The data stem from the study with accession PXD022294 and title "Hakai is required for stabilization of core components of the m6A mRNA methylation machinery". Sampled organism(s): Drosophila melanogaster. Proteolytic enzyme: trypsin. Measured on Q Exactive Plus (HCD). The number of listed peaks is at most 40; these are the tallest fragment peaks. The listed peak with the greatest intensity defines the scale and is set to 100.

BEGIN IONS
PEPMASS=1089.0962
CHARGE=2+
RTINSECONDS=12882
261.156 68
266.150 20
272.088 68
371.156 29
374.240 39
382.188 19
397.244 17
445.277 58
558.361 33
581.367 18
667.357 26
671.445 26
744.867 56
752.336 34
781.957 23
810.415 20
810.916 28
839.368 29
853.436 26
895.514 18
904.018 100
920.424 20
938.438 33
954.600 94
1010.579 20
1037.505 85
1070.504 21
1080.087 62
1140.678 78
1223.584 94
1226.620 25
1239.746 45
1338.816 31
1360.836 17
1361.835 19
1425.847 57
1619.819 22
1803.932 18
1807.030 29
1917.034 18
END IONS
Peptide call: [+42.0106]-DNVPFHSVVWPSVLLAINK
Probability: 50%
Other possibilities: n/a
Precursor neutral mass: 2176.178 Da
Matched peaks: 261.156 (y2); 272.088 (b2); 371.156 (b3); 374.240 (y3); 382.188 (internal-PFH); 397.244 (internal-PSVL); 445.277 (y4); 558.361 (y5); 581.367 (internal-PSVLLA); 667.357 (internal-PFHSVV); 671.445 (y6); 744.867 (b13-H2O(2+)); 752.336 (b6); 781.957 (y14(2+)); 810.415 (b14(2+)); 810.916 (b14(2+) isotope); 839.368 (b7); 904.018 (y16(2+)); 920.424 (b8-H2O); 938.438 (b8); 954.600 (y9); 1010.579 (y18(2+)); 1037.505 (b9); 1080.087 (parent-H2O(2+)); 1140.678 (y10); 1223.584 (b10); 1239.746 (y11); 1338.816 (y12); 1425.847 (y13); 1619.819 (b14); 1803.932 (b16); 1807.030 (y16); 1917.034 (b17)